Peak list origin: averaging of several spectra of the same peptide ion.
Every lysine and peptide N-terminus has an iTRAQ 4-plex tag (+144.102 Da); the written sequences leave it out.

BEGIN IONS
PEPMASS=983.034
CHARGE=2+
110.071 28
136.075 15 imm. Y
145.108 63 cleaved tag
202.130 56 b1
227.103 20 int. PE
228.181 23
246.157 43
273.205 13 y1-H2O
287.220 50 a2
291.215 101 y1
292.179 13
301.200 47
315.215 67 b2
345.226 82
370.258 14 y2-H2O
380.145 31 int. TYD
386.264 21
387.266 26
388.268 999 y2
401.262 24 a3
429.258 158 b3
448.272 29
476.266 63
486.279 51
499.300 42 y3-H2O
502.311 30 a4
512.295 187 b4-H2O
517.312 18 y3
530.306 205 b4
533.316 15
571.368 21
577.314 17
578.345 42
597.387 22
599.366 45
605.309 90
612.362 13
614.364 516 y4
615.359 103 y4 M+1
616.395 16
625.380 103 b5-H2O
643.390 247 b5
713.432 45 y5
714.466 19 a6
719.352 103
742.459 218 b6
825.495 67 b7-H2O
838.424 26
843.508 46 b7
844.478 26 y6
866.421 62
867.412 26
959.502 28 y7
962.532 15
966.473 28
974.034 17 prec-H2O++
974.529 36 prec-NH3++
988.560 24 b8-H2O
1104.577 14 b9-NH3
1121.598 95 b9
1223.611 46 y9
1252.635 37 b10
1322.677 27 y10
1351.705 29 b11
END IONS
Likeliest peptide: GINTLVTYDMVPEPK, 99%
Modified residues: only the fixed ones; Molecular formula: C83[13C]6H145N19[15N]2O26S; Calculated monoisotopic mass: 1964.0532 Da; Intensity explained: 80%

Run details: The sample analysed here came from Plasmodium falciparum. Precursor fragmentation: HCD.